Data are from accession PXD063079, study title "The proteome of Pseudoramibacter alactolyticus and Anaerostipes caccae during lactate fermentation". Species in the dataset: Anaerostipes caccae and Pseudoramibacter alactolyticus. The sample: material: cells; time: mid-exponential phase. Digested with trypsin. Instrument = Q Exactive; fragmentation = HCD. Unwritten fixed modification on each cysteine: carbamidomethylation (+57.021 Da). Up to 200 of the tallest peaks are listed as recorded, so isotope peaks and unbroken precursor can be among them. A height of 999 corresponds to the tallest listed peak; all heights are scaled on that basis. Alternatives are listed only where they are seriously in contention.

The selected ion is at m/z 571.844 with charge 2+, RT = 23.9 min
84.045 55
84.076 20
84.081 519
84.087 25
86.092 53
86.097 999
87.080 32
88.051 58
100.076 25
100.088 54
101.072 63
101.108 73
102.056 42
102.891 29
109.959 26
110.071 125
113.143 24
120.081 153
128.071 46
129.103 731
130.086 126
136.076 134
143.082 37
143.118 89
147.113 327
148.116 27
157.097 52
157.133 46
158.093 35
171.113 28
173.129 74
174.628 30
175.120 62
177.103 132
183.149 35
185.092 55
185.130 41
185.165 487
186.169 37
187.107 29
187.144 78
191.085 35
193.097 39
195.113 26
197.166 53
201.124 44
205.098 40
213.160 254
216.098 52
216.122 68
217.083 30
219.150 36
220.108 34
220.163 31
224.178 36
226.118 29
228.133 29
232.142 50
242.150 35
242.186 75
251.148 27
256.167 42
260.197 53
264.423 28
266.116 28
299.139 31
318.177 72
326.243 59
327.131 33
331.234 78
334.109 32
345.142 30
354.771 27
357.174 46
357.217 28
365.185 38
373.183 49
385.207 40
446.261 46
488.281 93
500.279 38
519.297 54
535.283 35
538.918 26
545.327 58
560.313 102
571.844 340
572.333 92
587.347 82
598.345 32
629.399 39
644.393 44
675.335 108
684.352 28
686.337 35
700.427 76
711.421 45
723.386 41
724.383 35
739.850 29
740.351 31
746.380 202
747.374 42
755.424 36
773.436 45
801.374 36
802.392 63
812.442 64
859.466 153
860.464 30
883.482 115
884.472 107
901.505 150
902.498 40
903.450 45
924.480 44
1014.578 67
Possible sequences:
1) KIQEVVDALK - secure
PTMs: none | Molecular formula: C51H91N13O16 | Explained intensity: 46% | Backbone bonds with an ion: 9 of 9 | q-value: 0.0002 | Protein's organism: Anaerostipes caccae | Residues the ladder does not order: none
Fragment annotation: immonium E-H2O at 84.045, immonium K-NH3 at 84.081, immonium L/I at 86.097, immonium Q at 101.072, a1+ at 101.108, immonium E at 102.056, y1-H2O+ at 129.103, y1-NH3+ at 130.086, y1+ at 147.113, y1+ isotope at 148.116, b2-H2O+ at 224.178, b2+ at 242.186, y2+ at 260.197, y3+ at 331.234, internal QEV at 357.174, internal VVDA at 385.207, y4+ at 446.261, y5+ at 545.327, precursor++ at 571.844, b5+ at 598.345, y6+ at 644.393, y7-H2O+ at 755.424, y7+ at 773.436, b7+ at 812.442, b8+ at 883.482, y8-NH3+ at 884.472, y8+ at 901.505, y9+ at 1014.578
Further peaks fit a co-eluting peptide: AGSEVIVGIGGGK, 2+, precursor 572.32. Ions: b3+ at 216.098, y4+ at 318.177, b4+ at 345.142, y6+ at 488.281, y7+ at 587.347